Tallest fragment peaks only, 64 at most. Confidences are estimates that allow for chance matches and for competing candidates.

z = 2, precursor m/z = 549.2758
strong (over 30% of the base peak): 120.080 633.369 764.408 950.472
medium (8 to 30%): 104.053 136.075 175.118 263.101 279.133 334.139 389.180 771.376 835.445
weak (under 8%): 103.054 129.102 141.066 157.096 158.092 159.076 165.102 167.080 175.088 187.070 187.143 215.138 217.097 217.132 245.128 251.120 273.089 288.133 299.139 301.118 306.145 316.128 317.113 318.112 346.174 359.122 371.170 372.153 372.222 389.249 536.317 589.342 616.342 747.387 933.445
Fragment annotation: 104.053 imm M | 120.080 imm F | 158.092 y1-NH3 | 159.076 int. DA-CO | 175.118 y1 | 187.070 int. DA | 187.143 int. TL-CO | 215.138 int. TL | 217.132 int. PF-CO | 245.128 int. PF | 263.101 b2 | 306.145 a3 | 316.128 b3-H2O | 318.112 int. DAM | 334.139 b3 | 346.174 int. PFT | 372.222 y3-NH3 | 389.249 y3 | 536.317 y4 | 616.342 y5-NH3 | 633.369 y5 | 747.387 y6-NH3 | 764.408 y6 | 835.445 y7 | 933.445 y8-NH3 | 950.472 y8
Rank 1: FDAMPFTLR (99%)
Mods: none | Chemical formula: C51H76N12O13S | Mass error: -0.5 ppm | Explained intensity: 79% | Cleavages seen: 7 of 8 | Protein match: Proliferation-associated protein 2G4 (PA2G4, Q9UQ80) | Location: 273-281 | Measured neutral mass: 1096.537 Da

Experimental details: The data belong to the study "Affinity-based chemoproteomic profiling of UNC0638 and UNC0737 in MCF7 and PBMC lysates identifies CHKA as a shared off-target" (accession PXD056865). Origin (species): Homo sapiens. Conditions of this sample: strain: peripheral blood mononuclear cells; material: whole cell lysate; extract: affinity pull-down on immobilised UNC0965 (biotinylated UNC0638). The protease used was trypsin. Spectra from Q Exactive. Fragment peaks have been charge-reduced to 1+ wherever their charge could be determined.